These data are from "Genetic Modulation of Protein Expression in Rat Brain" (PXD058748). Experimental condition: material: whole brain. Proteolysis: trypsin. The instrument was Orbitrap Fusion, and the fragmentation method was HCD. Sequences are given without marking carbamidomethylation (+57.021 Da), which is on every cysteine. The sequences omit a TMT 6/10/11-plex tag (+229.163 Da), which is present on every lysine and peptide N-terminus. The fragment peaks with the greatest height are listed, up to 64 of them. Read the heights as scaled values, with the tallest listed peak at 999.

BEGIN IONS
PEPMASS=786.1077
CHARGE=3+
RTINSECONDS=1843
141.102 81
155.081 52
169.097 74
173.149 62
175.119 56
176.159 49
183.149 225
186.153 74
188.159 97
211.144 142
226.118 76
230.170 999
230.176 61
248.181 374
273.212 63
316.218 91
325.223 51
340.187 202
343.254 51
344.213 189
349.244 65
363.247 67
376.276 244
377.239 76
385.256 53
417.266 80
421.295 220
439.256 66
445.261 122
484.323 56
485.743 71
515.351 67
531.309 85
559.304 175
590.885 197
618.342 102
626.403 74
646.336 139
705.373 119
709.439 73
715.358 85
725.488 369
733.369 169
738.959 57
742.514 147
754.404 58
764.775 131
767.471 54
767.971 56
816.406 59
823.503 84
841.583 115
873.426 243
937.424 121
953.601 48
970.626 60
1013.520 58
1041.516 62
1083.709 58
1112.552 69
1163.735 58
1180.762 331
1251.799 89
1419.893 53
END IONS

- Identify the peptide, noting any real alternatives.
  NTNSSM[Oxidation]GPAAPLEVPLRK - 0.99

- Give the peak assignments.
  internal-PA-CO = 141.102; internal-GP = 155.081; internal-PA = 169.097; internal-PL-CO = 183.149; internal-PL = 211.144; internal-GPA = 226.118; tag ion = 230.170; a1 = 316.218; internal-PLE = 340.187; b1 = 344.213; y4-NH3++ = 363.247; y1 = 376.276; a2 = 417.266; y5++ = 421.295; internal-PLEV = 439.256; b2 = 445.261; y2-NH3 = 515.351; a3 = 531.309; b3 = 559.304; y8++ = 590.885; a4 = 618.342; y9++ = 626.403; b4 = 646.336; a5 = 705.373; b5-H2O = 715.358; y4-NH3 = 725.488; b5 = 733.369; y12++ = 738.959; y4 = 742.514; prec-CH4SO+++ = 764.775; b6-CH4SO = 816.406; y5 = 841.583; b7-CH4SO = 873.426; b7 = 937.424; y6-NH3 = 953.601; y6 = 970.626; b9-CH4SO = 1041.516; y7 = 1083.709; b10-CH4SO = 1112.552; y8-NH3 = 1163.735; y8 = 1180.762; y9 = 1251.799; y11 = 1419.893